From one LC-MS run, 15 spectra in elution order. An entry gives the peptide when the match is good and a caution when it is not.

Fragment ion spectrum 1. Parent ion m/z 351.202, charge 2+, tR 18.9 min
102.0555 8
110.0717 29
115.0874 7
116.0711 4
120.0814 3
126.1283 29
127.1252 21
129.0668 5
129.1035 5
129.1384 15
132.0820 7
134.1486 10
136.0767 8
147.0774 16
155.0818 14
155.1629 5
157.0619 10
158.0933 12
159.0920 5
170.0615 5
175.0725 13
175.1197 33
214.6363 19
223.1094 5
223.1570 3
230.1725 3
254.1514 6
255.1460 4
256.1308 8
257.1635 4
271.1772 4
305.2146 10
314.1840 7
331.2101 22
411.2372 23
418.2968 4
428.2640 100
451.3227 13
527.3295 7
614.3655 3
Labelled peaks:
m/z 175.12: y1
m/z 331.21: y3
m/z 428.26: y4
m/z 214.64: y4²⁺
m/z 527.33: y5
m/z 614.37: y6
m/z 175.07: b2
m/z 158.09: y1-NH3
m/z 257.16: y2-NH3
m/z 314.18: y3-NH3
m/z 411.24: y4-NH3
m/z 157.06: b2-H2O
m/z 256.13: b3-H2O
m/z 147.08: a2
m/z 155.08: int PG
m/z 254.15: int VPG
Interpretation: SSVPGVR [0.90]

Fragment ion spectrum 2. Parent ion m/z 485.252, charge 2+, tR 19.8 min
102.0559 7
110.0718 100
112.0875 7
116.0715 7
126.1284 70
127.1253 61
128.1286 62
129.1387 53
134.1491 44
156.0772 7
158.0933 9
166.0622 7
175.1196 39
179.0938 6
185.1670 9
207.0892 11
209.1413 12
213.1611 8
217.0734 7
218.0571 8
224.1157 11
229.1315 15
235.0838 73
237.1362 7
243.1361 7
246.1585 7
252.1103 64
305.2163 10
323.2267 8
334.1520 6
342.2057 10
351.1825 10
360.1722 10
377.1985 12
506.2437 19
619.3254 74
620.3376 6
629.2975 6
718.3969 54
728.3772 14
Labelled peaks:
m/z 175.12: y1
m/z 246.16: y2
m/z 377.20: y3
m/z 506.24: y4
m/z 619.33: y5
m/z 718.40: y6
m/z 252.11: b2
m/z 351.18: b3
m/z 158.09: y1-NH3
m/z 229.13: y2-NH3
m/z 360.17: y3-NH3
m/z 235.08: b2-NH3
m/z 334.15: b3-NH3
m/z 224.12: a2
m/z 185.17: int VL-CO
m/z 209.14: int HV-CO
m/z 213.16: int VL
m/z 237.14: int HV
m/z 243.14: int LE
m/z 342.21: int VLE
m/z 102.06: immonium E
m/z 110.07: immonium H
m/z 112.09: immonium R-NH3
Interpretation: NHVLEMAR [0.98]

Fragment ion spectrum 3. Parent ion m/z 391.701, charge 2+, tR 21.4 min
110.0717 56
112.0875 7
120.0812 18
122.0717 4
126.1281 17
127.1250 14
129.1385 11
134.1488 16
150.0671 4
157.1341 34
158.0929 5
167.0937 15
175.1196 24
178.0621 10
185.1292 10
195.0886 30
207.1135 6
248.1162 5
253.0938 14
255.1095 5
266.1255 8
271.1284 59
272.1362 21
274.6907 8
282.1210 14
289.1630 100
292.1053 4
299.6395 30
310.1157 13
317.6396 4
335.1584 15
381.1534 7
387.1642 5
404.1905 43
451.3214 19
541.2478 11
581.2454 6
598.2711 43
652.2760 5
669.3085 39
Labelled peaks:
m/z 175.12: y1
m/z 289.16: y2
m/z 195.09: b2
m/z 266.13: b3
m/z 381.15: b4
m/z 158.09: y1-NH3
m/z 272.14: y2-NH3
m/z 248.12: b3-H2O
m/z 167.09: a2
m/z 110.07: immonium H
m/z 112.09: immonium R-NH3
Interpretation: HGADINR [0.75]

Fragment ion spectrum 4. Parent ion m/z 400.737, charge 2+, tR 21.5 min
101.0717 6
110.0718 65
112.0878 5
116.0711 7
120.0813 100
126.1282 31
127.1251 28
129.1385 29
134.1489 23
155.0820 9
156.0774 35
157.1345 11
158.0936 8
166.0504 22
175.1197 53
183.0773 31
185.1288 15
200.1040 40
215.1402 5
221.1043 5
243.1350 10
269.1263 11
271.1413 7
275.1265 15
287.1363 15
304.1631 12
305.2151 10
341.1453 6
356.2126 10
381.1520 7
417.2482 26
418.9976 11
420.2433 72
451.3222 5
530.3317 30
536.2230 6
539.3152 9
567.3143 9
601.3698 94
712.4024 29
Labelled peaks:
m/z 175.12: y1
m/z 304.16: y2
m/z 417.25: y3
m/z 530.33: y4
m/z 601.37: y5
m/z 200.10: b2
m/z 271.14: b3
m/z 158.09: y1-NH3
m/z 287.14: y2-NH3
m/z 712.40: y6-NH3
m/z 356.21: y6-H2O²⁺
m/z 183.08: b2-NH3
m/z 101.07: immonium Q
m/z 112.09: immonium R-NH3
Interpretation: AQALLER [0.85]

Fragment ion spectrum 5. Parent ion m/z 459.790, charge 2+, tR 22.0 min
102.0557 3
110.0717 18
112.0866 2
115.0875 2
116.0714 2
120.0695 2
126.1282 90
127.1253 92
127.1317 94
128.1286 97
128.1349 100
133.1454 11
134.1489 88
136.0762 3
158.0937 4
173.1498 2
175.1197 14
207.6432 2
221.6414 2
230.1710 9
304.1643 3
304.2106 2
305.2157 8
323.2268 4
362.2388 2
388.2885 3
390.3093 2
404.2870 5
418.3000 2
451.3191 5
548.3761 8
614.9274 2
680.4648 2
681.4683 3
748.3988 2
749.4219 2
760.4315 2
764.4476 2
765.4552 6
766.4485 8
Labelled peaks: no ion series assigned
Interpretation: no peptide assigned

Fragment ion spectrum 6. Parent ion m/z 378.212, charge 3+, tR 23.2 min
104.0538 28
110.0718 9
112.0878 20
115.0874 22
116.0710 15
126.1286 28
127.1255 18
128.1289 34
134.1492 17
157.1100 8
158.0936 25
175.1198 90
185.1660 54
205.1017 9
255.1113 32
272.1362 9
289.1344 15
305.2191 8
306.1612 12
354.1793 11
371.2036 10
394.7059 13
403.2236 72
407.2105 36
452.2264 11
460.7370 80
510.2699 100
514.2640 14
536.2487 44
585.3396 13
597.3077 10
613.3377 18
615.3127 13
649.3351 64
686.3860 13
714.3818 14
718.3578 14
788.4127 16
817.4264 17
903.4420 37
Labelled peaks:
m/z 175.12: y1
m/z 306.16: y2
m/z 407.21: y3
m/z 536.25: y4
m/z 649.34: y5
m/z 403.22: y6²⁺
m/z 460.74: y7²⁺
m/z 510.27: y8²⁺
m/z 157.11: y1-H2O
m/z 158.09: y1-NH3
m/z 289.13: y2-NH3
m/z 788.41: y6-NH3
m/z 394.71: y6-NH3²⁺
m/z 903.44: y7-NH3
m/z 452.23: y7-NH3²⁺
m/z 185.17: a2
m/z 272.14: int DR
m/z 371.20: int VDR
m/z 514.26: int DRLE
m/z 104.05: immonium M
m/z 112.09: immonium R-NH3
Interpretation: LVDRLETMR [0.99]

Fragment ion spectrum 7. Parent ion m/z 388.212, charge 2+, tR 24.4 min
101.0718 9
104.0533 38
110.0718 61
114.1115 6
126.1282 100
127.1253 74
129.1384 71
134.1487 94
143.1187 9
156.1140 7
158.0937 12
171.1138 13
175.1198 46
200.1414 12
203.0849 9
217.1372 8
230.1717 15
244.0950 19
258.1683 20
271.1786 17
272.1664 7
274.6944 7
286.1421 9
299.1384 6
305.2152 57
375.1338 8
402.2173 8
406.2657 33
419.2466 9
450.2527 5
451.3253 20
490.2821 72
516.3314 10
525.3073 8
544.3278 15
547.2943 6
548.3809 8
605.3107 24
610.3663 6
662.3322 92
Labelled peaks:
m/z 175.12: y1
m/z 419.25: y3
m/z 490.28: y4
m/z 605.31: y5
m/z 662.33: y6
m/z 171.11: b2
m/z 286.14: b3
m/z 158.09: y1-NH3
m/z 271.18: y2-NH3
m/z 402.22: y3-NH3
m/z 143.12: a2
m/z 244.10: int GDA
m/z 375.13: int GDAM
m/z 104.05: immonium M
Interpretation: LGDAMLR [0.98]

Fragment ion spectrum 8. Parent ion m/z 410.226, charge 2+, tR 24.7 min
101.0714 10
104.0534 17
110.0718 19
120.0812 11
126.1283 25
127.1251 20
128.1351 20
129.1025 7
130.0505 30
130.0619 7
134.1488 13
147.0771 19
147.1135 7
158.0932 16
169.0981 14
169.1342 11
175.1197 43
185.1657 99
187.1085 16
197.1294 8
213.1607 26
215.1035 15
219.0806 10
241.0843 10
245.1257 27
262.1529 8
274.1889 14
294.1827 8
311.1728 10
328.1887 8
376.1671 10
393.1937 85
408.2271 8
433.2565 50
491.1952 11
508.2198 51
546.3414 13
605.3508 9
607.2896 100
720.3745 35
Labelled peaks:
m/z 175.12: y1
m/z 262.15: y2
m/z 393.19: y3
m/z 508.22: y4
m/z 607.29: y5
m/z 720.37: y6
m/z 213.16: b2
m/z 158.09: y1-NH3
m/z 245.13: y2-NH3
m/z 376.17: y3-NH3
m/z 491.20: y4-NH3
m/z 185.17: a2
m/z 187.11: int VD-CO
m/z 215.10: int VD
m/z 219.08: int MS
m/z 328.19: int LVD
m/z 104.05: immonium M
Interpretation: VLVDMSR [0.98]

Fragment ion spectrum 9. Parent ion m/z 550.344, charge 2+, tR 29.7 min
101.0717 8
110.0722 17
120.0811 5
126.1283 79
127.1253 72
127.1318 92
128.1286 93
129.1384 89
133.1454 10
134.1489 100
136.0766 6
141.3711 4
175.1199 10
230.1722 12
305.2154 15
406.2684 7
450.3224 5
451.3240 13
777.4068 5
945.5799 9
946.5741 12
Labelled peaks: no ion series assigned
Interpretation: not identified

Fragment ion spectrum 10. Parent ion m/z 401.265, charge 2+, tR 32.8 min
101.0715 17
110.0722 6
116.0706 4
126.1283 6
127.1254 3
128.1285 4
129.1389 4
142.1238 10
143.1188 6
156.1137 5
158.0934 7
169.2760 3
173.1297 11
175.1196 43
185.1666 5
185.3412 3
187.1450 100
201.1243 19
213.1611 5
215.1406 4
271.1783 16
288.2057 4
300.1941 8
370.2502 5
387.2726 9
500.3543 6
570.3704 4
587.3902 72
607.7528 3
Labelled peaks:
m/z 175.12: y1
m/z 288.21: y2
m/z 387.27: y3
m/z 500.35: y4
m/z 587.39: y5
m/z 215.14: b2
m/z 158.09: y1-NH3
m/z 271.18: y2-NH3
m/z 370.25: y3-NH3
m/z 570.37: y5-NH3
m/z 187.15: a2
m/z 173.13: int IS-CO
m/z 185.17: int LV-CO
m/z 201.12: int IS
m/z 213.16: int LV
m/z 300.19: int SLV
Interpretation: TISLVIR [0.85]

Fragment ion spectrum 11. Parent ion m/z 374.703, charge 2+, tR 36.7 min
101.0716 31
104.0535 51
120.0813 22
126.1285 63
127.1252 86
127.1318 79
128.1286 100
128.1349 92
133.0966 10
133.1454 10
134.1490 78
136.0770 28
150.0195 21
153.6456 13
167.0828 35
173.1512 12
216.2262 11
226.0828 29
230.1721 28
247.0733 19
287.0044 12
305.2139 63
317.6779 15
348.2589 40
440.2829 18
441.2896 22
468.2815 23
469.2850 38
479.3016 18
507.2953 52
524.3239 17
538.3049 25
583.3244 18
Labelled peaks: no ion series assigned
Interpretation: unassigned

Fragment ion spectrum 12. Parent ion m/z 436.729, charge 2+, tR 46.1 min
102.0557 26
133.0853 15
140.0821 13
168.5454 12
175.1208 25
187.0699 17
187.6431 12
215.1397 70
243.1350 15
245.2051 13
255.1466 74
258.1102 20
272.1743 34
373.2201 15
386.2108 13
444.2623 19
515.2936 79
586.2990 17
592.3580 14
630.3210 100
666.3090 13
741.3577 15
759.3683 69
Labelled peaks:
m/z 175.12: y1
m/z 272.17: y2
m/z 373.22: y3
m/z 630.32: y5
m/z 759.37: y6
m/z 243.14: b2
m/z 255.15: y2-NH3
m/z 741.36: y6-H2O
m/z 215.14: a2
m/z 258.11: int EQ
m/z 102.06: immonium E
Interpretation: LEEQTPR [0.80]

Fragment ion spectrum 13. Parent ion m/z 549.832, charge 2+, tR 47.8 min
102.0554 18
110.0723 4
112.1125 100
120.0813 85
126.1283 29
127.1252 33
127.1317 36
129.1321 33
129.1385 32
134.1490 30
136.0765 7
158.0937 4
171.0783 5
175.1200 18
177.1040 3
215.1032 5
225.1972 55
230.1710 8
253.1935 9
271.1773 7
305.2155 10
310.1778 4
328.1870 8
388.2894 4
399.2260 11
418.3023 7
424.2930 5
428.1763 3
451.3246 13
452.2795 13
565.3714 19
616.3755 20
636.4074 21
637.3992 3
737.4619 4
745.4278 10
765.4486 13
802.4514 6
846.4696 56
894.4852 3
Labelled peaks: no ion series assigned
Interpretation: no peptide assigned

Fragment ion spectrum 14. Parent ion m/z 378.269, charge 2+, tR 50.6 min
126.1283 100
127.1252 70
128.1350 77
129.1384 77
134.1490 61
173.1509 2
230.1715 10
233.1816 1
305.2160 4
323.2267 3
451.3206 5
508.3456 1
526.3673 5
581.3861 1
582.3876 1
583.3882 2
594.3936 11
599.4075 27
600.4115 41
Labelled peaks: no ion series assigned
Interpretation: unassigned

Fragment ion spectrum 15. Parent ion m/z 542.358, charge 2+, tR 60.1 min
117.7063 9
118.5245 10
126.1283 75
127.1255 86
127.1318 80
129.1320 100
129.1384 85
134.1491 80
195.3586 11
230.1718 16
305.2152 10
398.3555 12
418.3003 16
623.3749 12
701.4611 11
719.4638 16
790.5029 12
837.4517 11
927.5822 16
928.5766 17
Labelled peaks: no ion series assigned
Interpretation: no reliable match

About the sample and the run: The analysed material came from Mus musculus. Experimental condition: material: medial prefrontal cortex. Digest: trypsin. Tandem mass spectra were obtained on Orbitrap Fusion Lumos.